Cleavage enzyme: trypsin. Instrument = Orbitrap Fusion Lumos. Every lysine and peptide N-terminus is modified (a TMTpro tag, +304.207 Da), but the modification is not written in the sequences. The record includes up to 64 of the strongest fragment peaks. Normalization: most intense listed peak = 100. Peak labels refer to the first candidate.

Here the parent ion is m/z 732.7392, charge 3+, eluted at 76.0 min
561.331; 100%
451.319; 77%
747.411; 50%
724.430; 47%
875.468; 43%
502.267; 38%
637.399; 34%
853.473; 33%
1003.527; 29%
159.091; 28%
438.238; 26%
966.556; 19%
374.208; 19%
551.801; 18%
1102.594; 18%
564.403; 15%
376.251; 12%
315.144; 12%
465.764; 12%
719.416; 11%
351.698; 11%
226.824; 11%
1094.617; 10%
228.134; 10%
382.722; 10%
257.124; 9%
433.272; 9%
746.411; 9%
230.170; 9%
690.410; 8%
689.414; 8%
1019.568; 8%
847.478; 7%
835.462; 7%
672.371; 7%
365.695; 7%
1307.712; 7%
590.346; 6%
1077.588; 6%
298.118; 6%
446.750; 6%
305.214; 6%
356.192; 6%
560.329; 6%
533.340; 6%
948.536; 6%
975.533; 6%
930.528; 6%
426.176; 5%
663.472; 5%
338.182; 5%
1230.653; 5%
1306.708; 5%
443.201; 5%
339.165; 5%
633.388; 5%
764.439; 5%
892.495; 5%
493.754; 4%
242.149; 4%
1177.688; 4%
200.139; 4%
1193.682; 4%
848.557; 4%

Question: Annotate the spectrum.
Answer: y1 451.32, y2 637.40, y3 724.43, y4 853.47, y5 966.56, y6 1094.62, y7 1193.68, b1 376.25, b2 433.27, b3 561.33, b4 747.41, b5 875.47, b6 1003.53, b7 1102.59, b8 1230.65, y4-H2O 835.46, y6-NH3 1077.59, a3 533.34, a4 719.42, a5 847.48, a6 975.53, internal-QV-CO 200.14, internal-QV 228.13, internal-QL 242.15, internal-QQ 257.12, internal-QW 315.14, internal-QQV 356.19, internal-QWQ 443.20, imm W 159.09, tag ion 305.21

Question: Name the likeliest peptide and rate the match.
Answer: AGQWQQVQLESWK
Est. probability: 99%
Alternatives: none

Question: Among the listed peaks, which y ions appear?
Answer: y1, y2, y3, y4, y5, y6 and y7.

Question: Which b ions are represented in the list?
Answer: b1, b2, b3, b4, b5, b6, b7 and b8.

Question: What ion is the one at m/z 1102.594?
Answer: m/z 1102.594 represents b7, namely the first 7 residues (AGQWQQV), charge 1+.

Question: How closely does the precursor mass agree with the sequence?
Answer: The calculated value is m/z 732.7401, and the resulting error is -1.2 ppm.